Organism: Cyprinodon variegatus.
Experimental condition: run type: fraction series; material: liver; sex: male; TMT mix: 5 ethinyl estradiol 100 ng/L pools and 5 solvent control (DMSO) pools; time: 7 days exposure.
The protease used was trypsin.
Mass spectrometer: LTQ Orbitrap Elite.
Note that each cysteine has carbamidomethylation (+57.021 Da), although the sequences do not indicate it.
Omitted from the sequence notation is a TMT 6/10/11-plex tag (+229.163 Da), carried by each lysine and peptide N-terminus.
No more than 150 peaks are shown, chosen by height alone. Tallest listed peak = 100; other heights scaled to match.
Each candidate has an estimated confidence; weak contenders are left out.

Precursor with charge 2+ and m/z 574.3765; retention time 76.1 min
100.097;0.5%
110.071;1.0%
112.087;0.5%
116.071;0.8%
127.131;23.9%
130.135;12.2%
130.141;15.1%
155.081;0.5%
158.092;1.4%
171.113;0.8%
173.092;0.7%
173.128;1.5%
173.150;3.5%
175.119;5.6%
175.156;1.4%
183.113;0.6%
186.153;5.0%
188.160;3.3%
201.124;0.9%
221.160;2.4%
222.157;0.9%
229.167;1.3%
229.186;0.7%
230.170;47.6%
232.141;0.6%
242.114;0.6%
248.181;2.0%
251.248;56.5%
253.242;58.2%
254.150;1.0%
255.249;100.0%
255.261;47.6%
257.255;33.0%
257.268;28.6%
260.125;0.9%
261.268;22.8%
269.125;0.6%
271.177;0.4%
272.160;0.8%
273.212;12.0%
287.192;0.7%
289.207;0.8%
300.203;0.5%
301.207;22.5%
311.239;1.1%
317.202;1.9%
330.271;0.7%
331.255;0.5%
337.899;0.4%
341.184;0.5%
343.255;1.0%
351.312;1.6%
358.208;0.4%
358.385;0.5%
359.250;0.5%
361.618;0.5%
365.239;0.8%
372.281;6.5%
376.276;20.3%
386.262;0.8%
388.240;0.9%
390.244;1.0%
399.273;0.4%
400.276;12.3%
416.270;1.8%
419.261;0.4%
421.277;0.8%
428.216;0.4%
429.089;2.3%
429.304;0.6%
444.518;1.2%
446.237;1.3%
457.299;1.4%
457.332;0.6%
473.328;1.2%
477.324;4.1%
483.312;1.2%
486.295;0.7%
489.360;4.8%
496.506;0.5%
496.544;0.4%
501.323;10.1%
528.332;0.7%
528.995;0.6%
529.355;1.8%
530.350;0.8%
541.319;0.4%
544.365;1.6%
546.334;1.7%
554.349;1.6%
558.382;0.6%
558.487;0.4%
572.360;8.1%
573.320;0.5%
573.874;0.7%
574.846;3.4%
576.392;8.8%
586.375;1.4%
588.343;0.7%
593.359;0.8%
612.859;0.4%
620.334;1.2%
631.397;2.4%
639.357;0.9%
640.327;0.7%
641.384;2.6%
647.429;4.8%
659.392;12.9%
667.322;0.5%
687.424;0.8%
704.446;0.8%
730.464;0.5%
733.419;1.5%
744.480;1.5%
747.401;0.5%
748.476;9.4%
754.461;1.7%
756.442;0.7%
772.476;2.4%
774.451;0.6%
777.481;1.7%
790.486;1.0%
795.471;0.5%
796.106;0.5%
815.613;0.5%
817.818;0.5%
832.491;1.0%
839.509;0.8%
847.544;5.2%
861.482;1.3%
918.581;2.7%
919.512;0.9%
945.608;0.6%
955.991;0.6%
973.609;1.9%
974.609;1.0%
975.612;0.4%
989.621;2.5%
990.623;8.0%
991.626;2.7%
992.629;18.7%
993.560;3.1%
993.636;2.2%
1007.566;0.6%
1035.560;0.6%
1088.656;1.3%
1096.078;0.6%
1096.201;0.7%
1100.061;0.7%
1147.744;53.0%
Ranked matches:
  AVTASIK (99%)
Modifications: only the fixed ones
Chemical formula: C46[13C]8H96N10[15N]2O14
Calculated monoisotopic mass: 1146.7378 Da
Mass error: +0.6 ppm
Matched intensity: 39%
Bond coverage: 6 of 6
Residues whose order the peaks leave open: none
Assigned peaks: 376.276 = y1+, 489.360 = y2+, 576.392 = y3+, 647.429 = y4+, 748.476 = y5+, 847.544 = y6+, 301.207 = b1+, 400.276 = b2+, 501.323 = b3+, 572.360 = b4+, 659.392 = b5+, 772.476 = b6+, 359.250 = y1-NH3+, 558.382 = y3-H2O+, 730.464 = y5-H2O+, 483.312 = b3-H2O+, 554.349 = b4-H2O+, 641.384 = b5-H2O+, 754.461 = b6-H2O+, 273.212 = a1+, 372.281 = a2+, 473.328 = a3+, 544.365 = a4+, 631.397 = a5+, 744.480 = a6+, 1147.744 = precursor+, 242.114 = int TAS-H2O, 254.150 = int VTA-H2O, 260.125 = int TAS, 272.160 = int VTA, 230.170 = whole tag, 127.131 = reporter, 130.135 = reporter, 130.141 = reporter
Probable second peptide in the scan: SVIGTSSLR (2+), giving 175.119 = y1+, 416.270 = b2+, 529.355 = b3+, 586.375 = b4+, 620.334 = y6+, 687.424 = b5+, 733.419 = y7+, 774.451 = b6+, 832.491 = y8+, 861.482 = b7+